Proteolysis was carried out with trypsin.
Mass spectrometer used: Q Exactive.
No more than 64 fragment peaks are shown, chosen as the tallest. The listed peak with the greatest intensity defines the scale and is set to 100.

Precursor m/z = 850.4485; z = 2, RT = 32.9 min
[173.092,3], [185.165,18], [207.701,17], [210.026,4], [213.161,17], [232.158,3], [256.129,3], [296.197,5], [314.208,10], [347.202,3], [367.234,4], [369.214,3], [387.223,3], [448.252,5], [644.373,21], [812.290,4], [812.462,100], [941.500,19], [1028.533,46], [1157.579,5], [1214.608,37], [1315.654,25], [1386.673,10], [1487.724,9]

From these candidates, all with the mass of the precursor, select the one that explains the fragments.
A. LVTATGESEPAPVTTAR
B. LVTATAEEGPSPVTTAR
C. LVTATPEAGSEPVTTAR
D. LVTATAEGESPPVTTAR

A

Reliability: 0.99
Assignments: 812.462 [y8], 1028.533 [y10], 1214.608 [y12], 1315.654 [y13], 644.373 [y6], 941.500 [y9], 185.165 [a2], 213.161 [b2], 1386.673 [y14], 314.208 [b3], 1487.724 [y15], 296.197 [b3-H2O], 1157.579 [y11], 448.252 [y4], 367.234 [b4-H2O], 369.214 [int APVT], 173.092 [int TA], 347.202 [y3]